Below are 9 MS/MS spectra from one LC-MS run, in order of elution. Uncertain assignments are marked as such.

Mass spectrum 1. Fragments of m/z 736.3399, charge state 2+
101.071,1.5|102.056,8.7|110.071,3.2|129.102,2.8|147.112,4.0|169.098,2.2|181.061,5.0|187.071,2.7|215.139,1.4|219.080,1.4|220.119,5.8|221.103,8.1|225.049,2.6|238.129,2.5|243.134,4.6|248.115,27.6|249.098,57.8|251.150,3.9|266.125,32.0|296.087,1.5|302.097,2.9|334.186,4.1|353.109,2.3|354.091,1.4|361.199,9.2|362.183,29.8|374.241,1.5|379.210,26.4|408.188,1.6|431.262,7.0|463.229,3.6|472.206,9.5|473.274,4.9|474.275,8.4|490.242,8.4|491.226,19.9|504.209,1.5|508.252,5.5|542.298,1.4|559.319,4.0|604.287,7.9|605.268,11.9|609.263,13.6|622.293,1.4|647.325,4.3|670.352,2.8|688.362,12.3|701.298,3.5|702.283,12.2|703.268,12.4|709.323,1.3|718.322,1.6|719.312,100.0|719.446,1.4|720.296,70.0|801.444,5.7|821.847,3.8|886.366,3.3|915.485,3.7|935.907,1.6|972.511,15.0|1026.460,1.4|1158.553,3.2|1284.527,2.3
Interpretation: ES[Dehydrated]DGEGNIEQGGGLK
Confidence in the match: 20%
Close rivals: E[Dehydrated]SDGEGNIEQGGGLK (15%); something unlisted (65%)
Same sequence; the site is what is uncertain.
Neutral mass: 1470.665 Da
Assigned peaks (best match):
101.071 → immonium Q
102.056 → a1
129.102 → y1-H2O
147.112 → y1
181.061 → b2-H2O
296.087 → b3-H2O
353.109 → b4-H2O
374.241 → y4
431.262 → y5
542.298 → y6-NH3
559.319 → y6
670.352 → y7-H2O
688.362 → y7
801.444 → y8
915.485 → y9
972.511 → y10

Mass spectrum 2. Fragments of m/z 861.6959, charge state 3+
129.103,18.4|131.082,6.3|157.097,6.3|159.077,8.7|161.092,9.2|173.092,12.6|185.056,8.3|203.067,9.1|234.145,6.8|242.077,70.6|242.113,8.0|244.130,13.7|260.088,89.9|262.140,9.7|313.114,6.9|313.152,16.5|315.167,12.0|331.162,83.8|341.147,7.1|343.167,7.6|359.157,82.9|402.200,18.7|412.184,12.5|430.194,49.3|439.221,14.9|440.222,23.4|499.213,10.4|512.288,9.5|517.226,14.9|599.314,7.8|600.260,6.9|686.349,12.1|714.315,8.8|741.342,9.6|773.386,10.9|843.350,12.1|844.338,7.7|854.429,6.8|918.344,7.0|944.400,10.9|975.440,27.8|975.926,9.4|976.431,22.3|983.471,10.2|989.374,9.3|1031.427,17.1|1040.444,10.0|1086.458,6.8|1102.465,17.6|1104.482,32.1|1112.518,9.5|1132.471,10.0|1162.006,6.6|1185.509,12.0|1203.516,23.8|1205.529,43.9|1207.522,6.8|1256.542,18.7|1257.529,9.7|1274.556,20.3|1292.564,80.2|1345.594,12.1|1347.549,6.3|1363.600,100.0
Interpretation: ASTNEESEDHANNAEELDQTYSK as its M+1 isotope
Confidence in the match: 85%
Close rivals: something unlisted (15%)
PTMs: none; Monoisotopic mass: 2581.0688 Da; Bonds covered: 8 of 22; From protein: tRNA:m(4)X modification enzyme TRM13 (TRMT13, A0A8V0ZWQ4); Neutral mass: 2582.066 Da (M+1 peak)
Assigned peaks:
129.103 → y1-H2O
131.082 → a2
159.077 → b2
234.145 → y2
242.113 → b3-H2O
741.342 → y6
854.429 → y7
975.926 → y17++
976.431 → y17++ 13C
983.471 → y8
1040.444 → y18++
1112.518 → y9
1203.516 → y21-H2O++

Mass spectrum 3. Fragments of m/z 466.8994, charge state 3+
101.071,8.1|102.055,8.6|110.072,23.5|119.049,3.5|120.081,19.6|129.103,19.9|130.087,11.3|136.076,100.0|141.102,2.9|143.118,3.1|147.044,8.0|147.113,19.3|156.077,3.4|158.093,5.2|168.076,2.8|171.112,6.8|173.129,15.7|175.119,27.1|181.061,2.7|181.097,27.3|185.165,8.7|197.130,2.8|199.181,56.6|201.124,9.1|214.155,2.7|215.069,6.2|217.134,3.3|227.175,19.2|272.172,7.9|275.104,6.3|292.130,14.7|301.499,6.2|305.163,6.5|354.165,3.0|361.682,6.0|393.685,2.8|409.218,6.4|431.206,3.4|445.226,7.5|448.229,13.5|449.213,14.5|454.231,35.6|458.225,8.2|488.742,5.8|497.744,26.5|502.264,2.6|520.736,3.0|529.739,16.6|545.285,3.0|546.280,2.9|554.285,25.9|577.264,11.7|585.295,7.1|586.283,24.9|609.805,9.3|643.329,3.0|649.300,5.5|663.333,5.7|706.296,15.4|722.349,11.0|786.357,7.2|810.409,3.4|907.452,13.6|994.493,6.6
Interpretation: YQLSPFNH[Carbamidomethyl]AHK
Confidence in the match: 20%
Close rivals: YQLSPFNHAH[Carbamidomethyl]K (20%); something unlisted (60%)
Same sequence; the site is what is uncertain.
Neutral mass: 1397.676 Da
Assigned peaks (best match):
101.071 → immonium Q
110.072 → immonium H
120.081 → immonium F
129.103 → y1-H2O
130.087 → y1-NH3
136.076 → immonium Y
147.113 → y1
173.129 → int(LS-CO)
201.124 → int(LS)
275.104 → b2-NH3
292.130 → b2
454.231 → y7++
488.742 → y8-H2O++
497.744 → y8++
545.285 → y9-H2O++
554.285 → y9++
609.805 → y10-NH3++
663.333 → y5
810.409 → y6
907.452 → y7
994.493 → y8

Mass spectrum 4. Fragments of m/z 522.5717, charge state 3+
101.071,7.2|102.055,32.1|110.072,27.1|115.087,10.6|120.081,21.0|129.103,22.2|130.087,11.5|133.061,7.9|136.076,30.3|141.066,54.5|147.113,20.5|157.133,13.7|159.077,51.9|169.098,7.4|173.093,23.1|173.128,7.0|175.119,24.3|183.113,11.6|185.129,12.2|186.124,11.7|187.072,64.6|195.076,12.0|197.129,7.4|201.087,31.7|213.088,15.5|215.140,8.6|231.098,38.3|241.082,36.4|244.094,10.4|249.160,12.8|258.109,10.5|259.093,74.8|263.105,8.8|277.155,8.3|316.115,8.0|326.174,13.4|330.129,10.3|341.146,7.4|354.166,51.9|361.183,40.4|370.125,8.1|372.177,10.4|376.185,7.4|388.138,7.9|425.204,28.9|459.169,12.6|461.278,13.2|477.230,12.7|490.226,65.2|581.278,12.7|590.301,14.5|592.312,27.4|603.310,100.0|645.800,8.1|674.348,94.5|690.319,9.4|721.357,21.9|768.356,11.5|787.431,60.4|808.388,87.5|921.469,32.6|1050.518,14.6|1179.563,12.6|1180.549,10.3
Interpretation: ADAEEEISEMK[Carbamidomethyl]EK
Confidence in the match: 70%
Close rivals: ADAEEEISEMKE[Carbamidomethyl]K (5%); something unlisted (25%)
Same sequence; the site is what is uncertain.
Neutral mass: 1564.693 Da
Assigned peaks (best match):
102.055 → immonium E
129.103 → y1-H2O
130.087 → y1-NH3
147.113 → y1
159.077 → a2
187.072 → b2
258.109 → b3
316.115 → int(DAE)
330.129 → int(AEE)
354.166 → int(EEI-H2O)
361.183 → y5++
370.125 → int(EEE-H2O)
372.177 → int(EEI)
388.138 → int(EEE)
461.278 → y3
581.278 → y9-H2O++
592.312 → y4
645.800 → y10-H2O++
690.319 → y11++
721.357 → y5
808.388 → y6
921.469 → y7
1050.518 → y8
1179.563 → y9

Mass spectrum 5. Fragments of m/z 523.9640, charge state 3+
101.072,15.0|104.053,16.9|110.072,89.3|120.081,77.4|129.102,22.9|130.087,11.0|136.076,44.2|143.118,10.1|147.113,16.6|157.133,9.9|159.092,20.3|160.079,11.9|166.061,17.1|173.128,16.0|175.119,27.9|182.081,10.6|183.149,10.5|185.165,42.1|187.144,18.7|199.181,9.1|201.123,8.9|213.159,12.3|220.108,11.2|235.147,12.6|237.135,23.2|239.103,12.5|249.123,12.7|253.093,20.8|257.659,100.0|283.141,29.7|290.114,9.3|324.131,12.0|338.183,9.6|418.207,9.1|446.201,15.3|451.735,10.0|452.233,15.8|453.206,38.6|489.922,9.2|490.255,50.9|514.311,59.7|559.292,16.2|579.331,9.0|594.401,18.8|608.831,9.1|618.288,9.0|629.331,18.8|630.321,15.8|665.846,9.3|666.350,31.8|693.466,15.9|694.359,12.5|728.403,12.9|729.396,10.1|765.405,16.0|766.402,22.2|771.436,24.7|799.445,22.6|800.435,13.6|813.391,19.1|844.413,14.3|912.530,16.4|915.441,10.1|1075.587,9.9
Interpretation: IVPGQYLAVDPK[Carbamidomethyl]GR
Confidence in the match: 70%
Close rivals: something unlisted (30%)
Neutral mass: 1568.870 Da
Assigned peaks:
101.072 → immonium Q
136.076 → immonium Y
175.119 → y1
185.165 → a2
213.159 → b2
257.659 → y4++
283.141 → int(PGQ)
446.201 → int(PGQY)
514.311 → y4
629.331 → y5
630.321 → int(PGQYLA)
728.403 → y6
771.436 → b7
799.445 → y7
912.530 → y8
1075.587 → y9

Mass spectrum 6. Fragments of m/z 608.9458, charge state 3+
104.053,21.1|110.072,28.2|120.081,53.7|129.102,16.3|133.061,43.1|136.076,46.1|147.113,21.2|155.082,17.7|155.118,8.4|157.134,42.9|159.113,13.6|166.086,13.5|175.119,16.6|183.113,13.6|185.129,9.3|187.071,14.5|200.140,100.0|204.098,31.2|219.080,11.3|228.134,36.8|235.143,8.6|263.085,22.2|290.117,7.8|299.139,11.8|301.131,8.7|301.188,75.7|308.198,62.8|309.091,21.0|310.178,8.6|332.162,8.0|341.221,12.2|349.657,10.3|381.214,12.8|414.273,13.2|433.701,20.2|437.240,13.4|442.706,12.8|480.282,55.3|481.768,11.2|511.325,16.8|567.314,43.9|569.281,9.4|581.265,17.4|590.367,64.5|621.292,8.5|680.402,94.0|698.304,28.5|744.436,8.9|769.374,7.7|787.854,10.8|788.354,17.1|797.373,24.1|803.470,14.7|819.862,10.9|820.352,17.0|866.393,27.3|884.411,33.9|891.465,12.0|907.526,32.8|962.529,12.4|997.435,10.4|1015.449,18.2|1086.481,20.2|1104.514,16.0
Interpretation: ALSM[Oxidation]YHGYGFVQYDR as its M+2 isotope
Confidence in the match: 45%
Close rivals: something unlisted (55%)
Neutral mass: 1823.816 Da (M+2 peak)
Assigned peaks:
104.053 → immonium M
110.072 → immonium H
120.081 → immonium F
136.076 → immonium Y
157.134 → a2
175.119 → y1
185.129 → b2
332.162 → y5-NH3++
581.265 → y4
621.292 → y10++
787.854 → y13-CH4SO++
788.354 → y13-CH4SO++ 13C
819.862 → y13++
884.411 → y7
1086.481 → y9-H2O
1104.514 → y9

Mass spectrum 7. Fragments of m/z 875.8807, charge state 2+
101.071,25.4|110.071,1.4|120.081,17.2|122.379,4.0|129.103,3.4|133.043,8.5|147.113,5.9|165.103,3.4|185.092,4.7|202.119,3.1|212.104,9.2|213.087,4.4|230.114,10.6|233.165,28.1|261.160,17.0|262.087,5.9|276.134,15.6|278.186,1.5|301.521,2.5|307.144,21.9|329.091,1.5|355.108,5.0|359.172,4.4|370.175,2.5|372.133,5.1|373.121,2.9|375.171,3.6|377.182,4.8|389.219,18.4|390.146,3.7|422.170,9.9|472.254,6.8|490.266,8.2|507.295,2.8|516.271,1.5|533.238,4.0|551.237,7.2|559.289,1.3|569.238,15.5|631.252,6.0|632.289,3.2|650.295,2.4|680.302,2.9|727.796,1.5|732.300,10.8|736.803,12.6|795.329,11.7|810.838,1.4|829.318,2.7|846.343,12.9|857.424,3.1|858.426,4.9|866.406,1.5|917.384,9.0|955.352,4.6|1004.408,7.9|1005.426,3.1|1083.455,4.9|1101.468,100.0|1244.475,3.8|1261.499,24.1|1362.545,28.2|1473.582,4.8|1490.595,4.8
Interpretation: IFQTC[Carbamidomethyl]PSANYFDC[Carbamidomethyl]K
Confidence in the match: 99%
PTMs: carbamidomethylation on C5 and carbamidomethylation on C13; Monoisotopic mass: 1749.7491 Da; Bonds covered: 12 of 13; Neutral mass: 1749.747 Da
Assigned peaks:
101.071 → immonium Q
120.081 → immonium F
129.103 → y1-H2O
133.043 → immonium C(cam)
147.113 → y1
185.092 → int(PS)
202.119 → int(QT-CO)
212.104 → int(QT-H2O)
230.114 → int(QT)
233.165 → a2
261.160 → b2
262.087 → int(TC[Carbamidomethyl])
276.134 → int(FQ)
307.144 → y2
359.172 → int(FQT-H2O)
372.133 → int(QTC[Carbamidomethyl]-H2O)
377.182 → int(FQT)
389.219 → b3
390.146 → int(QTC[Carbamidomethyl])
422.170 → y3
472.254 → b4-H2O
490.266 → b4
533.238 → int(PSANY)
551.237 → y9++
569.238 → y4
631.252 → y10++
632.289 → b5-H2O
650.295 → b5
680.302 → int(PSANYF)
732.300 → y5
736.803 → y12-H2O++
829.318 → y6-NH3
846.343 → y6
917.384 → y7
1004.408 → y8
1083.455 → y9-H2O
1101.468 → y9
1244.475 → y10-NH3
1261.499 → y10
1362.545 → y11
1473.582 → y12-NH3
1490.595 → y12

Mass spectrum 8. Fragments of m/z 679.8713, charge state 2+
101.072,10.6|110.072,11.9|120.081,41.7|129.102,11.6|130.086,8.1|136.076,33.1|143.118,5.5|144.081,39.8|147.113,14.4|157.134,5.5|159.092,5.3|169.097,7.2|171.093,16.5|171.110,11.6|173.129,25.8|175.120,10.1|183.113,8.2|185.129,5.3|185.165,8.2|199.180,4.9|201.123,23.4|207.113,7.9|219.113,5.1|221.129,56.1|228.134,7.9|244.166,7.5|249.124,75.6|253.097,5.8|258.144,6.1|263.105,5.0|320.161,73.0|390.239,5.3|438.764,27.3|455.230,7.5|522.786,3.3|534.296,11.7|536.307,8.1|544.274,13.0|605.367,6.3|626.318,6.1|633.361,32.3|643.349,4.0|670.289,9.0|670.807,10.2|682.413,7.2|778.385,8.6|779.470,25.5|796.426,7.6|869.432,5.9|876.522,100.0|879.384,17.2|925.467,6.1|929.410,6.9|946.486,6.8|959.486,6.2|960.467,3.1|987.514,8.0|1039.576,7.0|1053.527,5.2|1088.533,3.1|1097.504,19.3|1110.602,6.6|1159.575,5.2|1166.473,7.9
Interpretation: TFAYPPPLEVPK
Confidence in the match: 99%
PTMs: none; Monoisotopic mass: 1357.7282 Da; Bonds covered: 7 of 11; Neutral mass: 1357.728 Da
Assigned peaks:
120.081 → immonium F
129.102 → y1-H2O
130.086 → y1-NH3
136.076 → immonium Y
147.113 → y1
219.113 → int(FA)
221.129 → a2
244.166 → y2
249.124 → b2
320.161 → b3
390.239 → y7++
438.764 → y8++
455.230 → int(YPPP)
534.296 → int(PPPLE)
536.307 → int(PPLEV)
633.361 → int(PPPLEV)
682.413 → y6
779.470 → y7
876.522 → y8
1039.576 → y9

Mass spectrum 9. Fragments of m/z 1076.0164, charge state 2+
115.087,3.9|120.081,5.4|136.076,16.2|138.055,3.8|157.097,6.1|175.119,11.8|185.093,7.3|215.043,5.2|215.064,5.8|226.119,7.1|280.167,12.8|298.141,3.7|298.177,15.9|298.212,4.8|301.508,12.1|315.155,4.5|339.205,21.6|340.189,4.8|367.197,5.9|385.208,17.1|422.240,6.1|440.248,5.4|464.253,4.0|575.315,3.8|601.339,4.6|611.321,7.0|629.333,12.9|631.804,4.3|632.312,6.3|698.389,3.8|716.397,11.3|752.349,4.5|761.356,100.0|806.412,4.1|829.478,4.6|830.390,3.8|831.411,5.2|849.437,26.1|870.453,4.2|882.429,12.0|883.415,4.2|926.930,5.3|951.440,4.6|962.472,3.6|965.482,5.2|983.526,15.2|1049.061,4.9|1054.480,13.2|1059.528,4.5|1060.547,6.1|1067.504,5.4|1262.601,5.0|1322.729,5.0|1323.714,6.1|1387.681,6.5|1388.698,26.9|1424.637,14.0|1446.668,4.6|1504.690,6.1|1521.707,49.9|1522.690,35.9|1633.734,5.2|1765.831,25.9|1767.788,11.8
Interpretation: SPLSPFPPSWGDESLQSYR as its M+1 isotope
Confidence in the match: 90%
PTMs: none; Monoisotopic mass: 2149.0116 Da; Bonds covered: 8 of 18; From protein: WIZ zinc finger (WIZ, A0A8V0XKD4); Neutral mass: 2150.018 Da (M+1 peak)
Assigned peaks:
120.081 → immonium F
136.076 → immonium Y
157.097 → a2
175.119 → y1
185.093 → b2
280.167 → b3-H2O
298.177 → b3
367.197 → b4-H2O
385.208 → b4
464.253 → b5-H2O
601.339 → a6
611.321 → b6-H2O
629.333 → b6
752.349 → y13-H2O++
761.356 → y13++
882.429 → y7
883.415 → y15++
926.930 → y16++
1054.480 → y9
1424.637 → y12
1504.690 → y13-NH3
1521.707 → y13
1765.831 → y15

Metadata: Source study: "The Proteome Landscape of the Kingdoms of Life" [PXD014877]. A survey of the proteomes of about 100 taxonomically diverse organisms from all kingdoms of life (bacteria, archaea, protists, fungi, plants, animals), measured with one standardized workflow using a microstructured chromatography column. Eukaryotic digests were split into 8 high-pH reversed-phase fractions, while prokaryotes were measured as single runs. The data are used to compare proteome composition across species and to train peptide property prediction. Experimental condition: organism: Gallus gallus; fraction: high-pH fraction 7. The proteins were cleaved with trypsin. Mass spectrometer: Q Exactive. Fragmentation method: HCD.